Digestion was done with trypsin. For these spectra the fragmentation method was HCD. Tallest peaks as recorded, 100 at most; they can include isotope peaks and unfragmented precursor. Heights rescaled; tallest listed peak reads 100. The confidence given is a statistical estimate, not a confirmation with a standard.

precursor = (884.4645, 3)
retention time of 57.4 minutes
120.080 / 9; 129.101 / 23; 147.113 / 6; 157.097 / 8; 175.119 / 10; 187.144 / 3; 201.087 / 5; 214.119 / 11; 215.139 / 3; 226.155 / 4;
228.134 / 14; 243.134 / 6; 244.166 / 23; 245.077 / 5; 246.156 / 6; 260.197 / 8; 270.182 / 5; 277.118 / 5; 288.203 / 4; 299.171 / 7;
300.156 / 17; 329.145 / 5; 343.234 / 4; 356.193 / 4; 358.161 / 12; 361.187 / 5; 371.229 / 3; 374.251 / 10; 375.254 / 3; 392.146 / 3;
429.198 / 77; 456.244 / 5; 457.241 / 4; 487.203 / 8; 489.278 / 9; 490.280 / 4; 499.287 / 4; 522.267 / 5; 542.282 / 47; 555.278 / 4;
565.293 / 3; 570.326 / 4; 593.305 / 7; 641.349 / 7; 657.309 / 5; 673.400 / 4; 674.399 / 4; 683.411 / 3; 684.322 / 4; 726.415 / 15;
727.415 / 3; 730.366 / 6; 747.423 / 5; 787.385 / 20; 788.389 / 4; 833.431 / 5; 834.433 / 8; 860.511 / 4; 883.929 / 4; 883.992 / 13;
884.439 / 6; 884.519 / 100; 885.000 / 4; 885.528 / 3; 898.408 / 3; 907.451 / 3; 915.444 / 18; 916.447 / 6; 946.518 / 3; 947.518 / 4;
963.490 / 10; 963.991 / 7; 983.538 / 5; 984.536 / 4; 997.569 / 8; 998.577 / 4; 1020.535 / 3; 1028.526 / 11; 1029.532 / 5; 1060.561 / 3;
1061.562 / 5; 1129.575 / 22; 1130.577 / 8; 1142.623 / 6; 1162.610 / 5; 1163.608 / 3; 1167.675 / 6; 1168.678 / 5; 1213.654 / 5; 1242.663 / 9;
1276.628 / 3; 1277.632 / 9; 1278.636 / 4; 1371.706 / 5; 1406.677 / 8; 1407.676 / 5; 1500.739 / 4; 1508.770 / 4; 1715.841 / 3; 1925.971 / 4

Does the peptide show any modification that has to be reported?
Yes, this peptide carries carbamylation on the N-terminus.

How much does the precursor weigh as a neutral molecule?
By the relation M = (m/z − 1.00728) × 3, M is 2650.372 Da.

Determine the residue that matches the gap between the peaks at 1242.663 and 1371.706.
Gap of 129.043 observed, consistent with residue mass 129.043 for glutamate (E).

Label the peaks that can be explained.
- 120.080: imm F
- 129.101: a(1)
- 157.097: b(1)
- 175.119: y(1)
- 228.134: b(2)
- 246.156: y(2)
- 299.171: b(3)
- 329.145: int. AAGE
- 356.193: b(4)
- 371.229: int. EKI
- 522.267: y(4)
- 555.278: int. PLSQE
- 565.293: y(10)²⁺
- 593.305: y(5)
- 684.322: int. PLSQEE
- 726.415: b(7)
- 727.415: b(7) 13C
- 730.366: y(6)
- 787.385: y(7)
- 788.389: y(7) 13C
- 915.444: y(8)
- 916.447: y(8) 13C
- 963.490: y(17)²⁺
- 963.991: y(17)²⁺ 13C
- 1028.526: y(9)
- 1029.532: y(9) 13C
- 1129.575: y(10)
- 1130.577: y(10) 13C
- 1242.663: y(11)
- 1371.706: y(12)
- 1500.739: y(13)
- 1715.841: y(15)
- 1925.971: y(17)

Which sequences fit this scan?
[Carbamyl]-IAAGEKIPLSQEEITLQGHAFEAR - secure, 99%